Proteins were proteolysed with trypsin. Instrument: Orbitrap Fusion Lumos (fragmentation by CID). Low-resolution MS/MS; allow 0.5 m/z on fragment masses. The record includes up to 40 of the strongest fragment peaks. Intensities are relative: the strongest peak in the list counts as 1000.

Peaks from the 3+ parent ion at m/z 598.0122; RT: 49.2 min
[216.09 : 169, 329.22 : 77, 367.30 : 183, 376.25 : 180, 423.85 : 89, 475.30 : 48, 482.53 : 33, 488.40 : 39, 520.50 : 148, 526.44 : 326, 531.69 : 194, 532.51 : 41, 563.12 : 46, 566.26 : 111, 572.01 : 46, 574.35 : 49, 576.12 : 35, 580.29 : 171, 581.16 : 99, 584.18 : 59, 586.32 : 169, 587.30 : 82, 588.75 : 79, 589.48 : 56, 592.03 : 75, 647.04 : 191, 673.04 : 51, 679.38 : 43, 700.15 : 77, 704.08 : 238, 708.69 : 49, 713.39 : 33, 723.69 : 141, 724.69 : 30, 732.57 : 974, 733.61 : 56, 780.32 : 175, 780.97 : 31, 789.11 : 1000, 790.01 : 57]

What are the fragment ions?
y(10)^2+ = 789.11; y(9)^2+ = 732.57; y(10)^3+ = 526.44; y(8)^2+ = 704.08; y(7)^2+ = 647.04; y(2)^2+ = 367.30; y(1) = 376.25; b(2) = 216.09; y(3)^2+ = 423.85; b(3) = 329.22

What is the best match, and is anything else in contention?
SQIGNTESELK(+229.16)K(+229.16), 0.99